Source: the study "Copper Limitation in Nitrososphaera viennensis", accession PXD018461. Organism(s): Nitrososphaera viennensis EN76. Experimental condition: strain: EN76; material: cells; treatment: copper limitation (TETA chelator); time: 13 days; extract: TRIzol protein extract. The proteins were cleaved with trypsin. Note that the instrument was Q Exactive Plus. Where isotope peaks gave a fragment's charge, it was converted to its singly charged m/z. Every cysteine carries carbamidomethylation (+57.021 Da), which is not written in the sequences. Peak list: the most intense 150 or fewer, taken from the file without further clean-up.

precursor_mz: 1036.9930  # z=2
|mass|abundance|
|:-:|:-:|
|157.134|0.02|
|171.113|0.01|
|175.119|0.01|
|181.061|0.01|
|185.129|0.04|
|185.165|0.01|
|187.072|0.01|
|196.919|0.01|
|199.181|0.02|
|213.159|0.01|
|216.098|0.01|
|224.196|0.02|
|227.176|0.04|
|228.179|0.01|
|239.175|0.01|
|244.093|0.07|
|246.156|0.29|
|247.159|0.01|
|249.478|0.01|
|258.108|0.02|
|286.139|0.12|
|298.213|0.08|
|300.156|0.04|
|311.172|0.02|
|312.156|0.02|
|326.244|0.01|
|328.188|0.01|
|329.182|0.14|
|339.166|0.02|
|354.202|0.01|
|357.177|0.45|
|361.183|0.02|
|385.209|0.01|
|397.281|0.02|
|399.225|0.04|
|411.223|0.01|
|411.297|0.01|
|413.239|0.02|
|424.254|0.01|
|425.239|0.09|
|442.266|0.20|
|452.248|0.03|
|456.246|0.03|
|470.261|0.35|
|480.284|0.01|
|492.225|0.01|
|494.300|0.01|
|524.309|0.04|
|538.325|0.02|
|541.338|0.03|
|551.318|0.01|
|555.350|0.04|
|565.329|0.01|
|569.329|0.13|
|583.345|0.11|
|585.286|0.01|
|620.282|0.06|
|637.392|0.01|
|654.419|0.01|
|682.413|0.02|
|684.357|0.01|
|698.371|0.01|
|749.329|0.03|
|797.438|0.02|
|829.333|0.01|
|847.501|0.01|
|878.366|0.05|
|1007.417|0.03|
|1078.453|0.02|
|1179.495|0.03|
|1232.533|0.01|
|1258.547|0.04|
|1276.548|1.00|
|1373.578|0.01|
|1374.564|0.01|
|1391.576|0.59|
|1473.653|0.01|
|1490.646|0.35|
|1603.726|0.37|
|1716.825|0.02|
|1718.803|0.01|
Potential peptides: {"IGDAILVDPTAEEEGAMDAR": 0.99}
Modifications: none; Calculated mass: 2071.9732 Da; Precursor error: -0.8 ppm; Protein: Exosome complex component Rrp42 (ecx2, A0A060HBQ2); Protein positions: 203-222; Residues the ladder does not order: I1-G2, G15-A16
Interpreted peaks:
1276.548: y12
1391.576: y13
357.177: b4
1603.726: y15
1490.646: y14
470.261: b5
246.156: y2
442.266: a5
329.182: a4
286.139: b3
583.345: b6
425.239: int LVDP
298.213: int AIL
244.093: int GDA
620.282: y6
878.366: y8
185.129: int AI
227.176: int IL
1258.547: y12-18
300.156: int DAI
555.350: a6
452.248: b5-18
1007.417: y9
1179.495: y11
749.329: y7
199.181: int IL-28
157.134: int AI-28
361.183: y3
397.281: int AILV
1078.453: y10
1716.825: y16
413.239: int DAIL
682.413: b7
797.438: b8
339.166: b4-18
258.108: int EGA
312.156: int VDP
175.119: y1
213.159: int LV
492.225: y4
247.159: y2 iso1
328.188: int LVD
654.419: a7
185.165: int LV-28
326.244: int ILV
565.329: b6-18
171.113: b2
187.072: int DA
228.179: int IL iso1